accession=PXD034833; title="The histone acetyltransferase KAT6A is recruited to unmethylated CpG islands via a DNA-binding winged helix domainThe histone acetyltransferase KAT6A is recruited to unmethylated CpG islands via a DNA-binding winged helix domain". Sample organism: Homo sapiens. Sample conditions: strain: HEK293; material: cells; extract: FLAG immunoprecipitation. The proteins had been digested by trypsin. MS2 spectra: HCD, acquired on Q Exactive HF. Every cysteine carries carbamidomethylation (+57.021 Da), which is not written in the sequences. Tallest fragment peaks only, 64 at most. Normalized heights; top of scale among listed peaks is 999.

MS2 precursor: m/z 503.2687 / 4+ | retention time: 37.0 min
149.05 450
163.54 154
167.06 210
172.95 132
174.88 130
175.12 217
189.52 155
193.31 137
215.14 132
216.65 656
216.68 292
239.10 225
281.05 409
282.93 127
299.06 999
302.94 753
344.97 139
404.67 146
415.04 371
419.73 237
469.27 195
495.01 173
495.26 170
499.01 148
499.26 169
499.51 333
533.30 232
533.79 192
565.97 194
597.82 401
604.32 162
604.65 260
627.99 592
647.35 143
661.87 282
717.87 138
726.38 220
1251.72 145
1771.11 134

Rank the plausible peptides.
{"KADMLEKEQVGHIRAER": "99%"}

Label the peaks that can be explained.
175.12  y(1)
419.73  y(7)^2
469.27  y(8)^2
499.01  precursor-NH3^4
499.26  precursor-NH3^4 iso1
499.51  precursor-NH3^4 iso2
533.30  y(9)^2
565.97  y(14)^3
597.82  y(10)^2
604.32  y(15)^3
627.99  y(16)^3
661.87  y(11)^2
717.87  y(12)-NH3^2
726.38  y(12)^2

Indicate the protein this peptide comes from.
Serine/threonine-protein kinase 38 (STK38, Q15208), residues 122 to 138.

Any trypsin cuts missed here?
3, after K1, K7 and R14.

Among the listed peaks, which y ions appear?
y1, y7, y8, y9, y10, y11, y12, y14, y15 and y16.